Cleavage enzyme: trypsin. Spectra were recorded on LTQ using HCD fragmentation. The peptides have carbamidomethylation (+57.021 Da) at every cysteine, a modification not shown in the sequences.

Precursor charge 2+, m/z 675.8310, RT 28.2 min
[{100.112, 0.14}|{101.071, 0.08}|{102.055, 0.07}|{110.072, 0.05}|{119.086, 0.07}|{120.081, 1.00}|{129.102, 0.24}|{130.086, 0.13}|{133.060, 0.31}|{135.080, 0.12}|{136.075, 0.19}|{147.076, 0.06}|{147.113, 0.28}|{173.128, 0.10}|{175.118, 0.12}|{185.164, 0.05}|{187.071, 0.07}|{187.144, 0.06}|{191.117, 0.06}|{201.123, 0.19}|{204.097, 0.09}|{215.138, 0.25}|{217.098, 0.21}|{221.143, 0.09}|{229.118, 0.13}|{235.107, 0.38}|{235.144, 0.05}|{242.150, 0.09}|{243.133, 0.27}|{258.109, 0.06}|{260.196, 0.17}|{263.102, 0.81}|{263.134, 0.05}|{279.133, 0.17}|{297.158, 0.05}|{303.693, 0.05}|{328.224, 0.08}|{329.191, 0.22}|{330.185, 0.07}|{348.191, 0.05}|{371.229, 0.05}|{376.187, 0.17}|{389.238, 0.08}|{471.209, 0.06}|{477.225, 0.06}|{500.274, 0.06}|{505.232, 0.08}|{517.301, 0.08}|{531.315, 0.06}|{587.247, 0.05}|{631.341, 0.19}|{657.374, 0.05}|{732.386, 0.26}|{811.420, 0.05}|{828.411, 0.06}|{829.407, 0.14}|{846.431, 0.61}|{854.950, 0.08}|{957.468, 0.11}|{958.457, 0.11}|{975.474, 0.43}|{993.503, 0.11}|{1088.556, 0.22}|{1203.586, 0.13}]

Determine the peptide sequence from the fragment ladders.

Precursor record: m/z 675.8310 | charge 2+ | neutral mass 1349.647 Da.

y fragments, read from the C-terminus, starting with one water and one proton (19.018):
y1 147.113: +128.095 = K
y2 260.196: +113.083 = L/I
y3 389.238: +129.042 = E
y4 517.301: +128.063 = Q
y5 631.341: +114.040 = N
y6 732.386: +101.045 = T
y7 846.431: +114.045 = N
y8 975.474: +129.043 = E
y9 1088.556: +113.082 = L/I
y10 1203.586: +115.030 = D
Taking the last y ion from MH+ leaves 147.07 = F

We read the b series from the N-terminus, starting from a proton (1.007):
b2 263.102: +262.095 = tentatively D + F, or M + M, order unknown
b3 376.187: +113.085 = L/I
b4 505.232: +129.045 = E

Spectrum assigned to FDLENTNQELK (calc. 1349.646 Da). The masses do not tell L from I, so that choice is not read from the ladders.

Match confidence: firm
Peaks accounted for: 120.081 imm F | 263.102 b(2)+ | 846.431 y(7)+ | 975.474 y(8)+ | 235.107 a(2)+ | 147.113 y(1)+ | 243.133 int(LE) | 732.386 y(6)+ | 215.138 int(LE-CO) | 129.102 y(1)-H2O+ | 1088.556 y(9)+ | 201.123 int(DL-CO) | 631.341 y(5)+ | 260.196 y(2)+ | 376.187 b(3)+ | 829.407 y(7)-NH3+ | 1203.586 y(10)+ | 229.118 int(DL) | 130.086 y(1)-NH3+ | 957.468 y(8)-H2O+ | 101.071 imm Q | 389.238 y(3)+ | 517.301 y(4)+ | 505.232 b(4)+ | 102.055 imm E | 258.109 int(QE) | 500.274 y(4)-NH3+ | 348.191 a(3)+ | 371.229 y(3)-H2O+